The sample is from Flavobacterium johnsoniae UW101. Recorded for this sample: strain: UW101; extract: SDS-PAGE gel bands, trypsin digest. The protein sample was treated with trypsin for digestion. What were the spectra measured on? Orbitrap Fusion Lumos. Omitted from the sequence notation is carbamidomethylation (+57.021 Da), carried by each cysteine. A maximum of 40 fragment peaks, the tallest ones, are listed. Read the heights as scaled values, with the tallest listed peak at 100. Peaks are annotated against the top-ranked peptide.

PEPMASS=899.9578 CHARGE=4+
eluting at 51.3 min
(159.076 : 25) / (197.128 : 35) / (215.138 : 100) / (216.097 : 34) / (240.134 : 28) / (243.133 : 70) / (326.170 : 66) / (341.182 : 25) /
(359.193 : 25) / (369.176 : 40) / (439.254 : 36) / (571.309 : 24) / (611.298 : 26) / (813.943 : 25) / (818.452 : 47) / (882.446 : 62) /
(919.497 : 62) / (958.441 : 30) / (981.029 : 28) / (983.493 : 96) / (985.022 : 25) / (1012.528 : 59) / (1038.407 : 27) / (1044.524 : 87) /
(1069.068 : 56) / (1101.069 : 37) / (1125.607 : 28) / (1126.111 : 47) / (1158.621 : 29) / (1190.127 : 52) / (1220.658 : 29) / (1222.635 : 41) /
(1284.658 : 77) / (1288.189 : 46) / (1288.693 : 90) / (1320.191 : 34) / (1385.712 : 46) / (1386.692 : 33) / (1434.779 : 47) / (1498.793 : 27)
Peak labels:
- y7, 882.446
- y8 +T, 983.493
- y11 +STI, 1284.658
- y12 +T, 1385.712
- y13 +L, 1498.793
- y14++ +K, 813.943
- y19++, 1044.524
- y20++ +I, 1101.069
- y24++, 1320.191
- b2 +IE, 243.133
- b6, 571.309
- b10, 958.441
- b28++, 1386.692
- y7-CH4SO, 818.452
- y8-CH4SO, 919.497
- y11-CH4SO, 1220.658
- y19-CH4SO++, 1012.528
- y20-CH4SO++, 1069.068
- y24-CH4SO++, 1288.189
- b3-H2O, 326.170
- a2, 215.138
- internal TG, 159.076
- internal PV, 197.128
- internal NT, 216.097
- internal GDPV, 369.176
- internal PVEI, 439.254
- y24-CH4SO++ iso1, 1288.693
Plausible peptides:
  IETGVANTGDPVEIIGM(ox)GAEKLTSTITGVEM(ox)FRK (very likely)
Mods: oxidation on M17 and oxidation on M31
Formula: C154H258N40O54S2
Calculated mass: 3595.8114 Da
Precursor mass error: -2.6 ppm
Share of listed intensity explained: 76%
Bonds covered: 12 of 33
From protein: Elongation factor Tu (tuf, A5FIJ9)
Observed mass: 3595.802 Da
Residues the ladder does not order: I1-E2, T3-A6, N7-D10, P11-I14, G16-E20, S24-I26, V29-K34